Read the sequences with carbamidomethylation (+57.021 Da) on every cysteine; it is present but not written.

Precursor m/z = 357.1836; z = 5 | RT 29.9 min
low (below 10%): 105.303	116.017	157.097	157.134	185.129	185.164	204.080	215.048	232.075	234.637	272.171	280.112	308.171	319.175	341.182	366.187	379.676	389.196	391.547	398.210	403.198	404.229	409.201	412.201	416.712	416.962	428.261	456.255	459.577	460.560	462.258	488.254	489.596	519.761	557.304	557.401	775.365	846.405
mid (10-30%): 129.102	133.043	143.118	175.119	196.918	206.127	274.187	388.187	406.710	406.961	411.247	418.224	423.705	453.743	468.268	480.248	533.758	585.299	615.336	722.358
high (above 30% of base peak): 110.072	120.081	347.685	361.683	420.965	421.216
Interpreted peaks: [(175.119, "y1"), (274.187, "y2"), (411.247, "y3"), (206.127, "y3 2+"), (468.268, "y4"), (234.637, "y4 2+"), (615.336, "y5"), (308.171, "y5 2+"), (775.365, "y6"), (388.187, "y6 2+"), (846.405, "y7"), (423.705, "y7 2+"), (480.248, "y8 2+"), (366.187, "y9 3+"), (409.201, "y10 3+"), (428.261, "b4"), (557.304, "b5"), (379.676, "y6-NH3 2+"), (403.198, "b7-H2O 2+"), (456.255, "int GLRE"), (110.072, "imm. H"), (120.081, "imm. F"), (133.043, "imm. C(cam)")]
Best hit: TGLREEHLACFGHVR (prob. 0.99)
Molecular formula: C76H120N26O22S
Measured neutral mass: 1780.882 Da
Stretches of unproven order: T1-R4

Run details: The specimen is from Homo sapiens. Sample details: strain: HEK293T; medium: DMEM with 10% fetal calf serum and 2 mM glutamine; method: Q Exactive, HCD, label-free. Enzymatic digestion was performed using trypsin. Peptides were fragmented with HCD.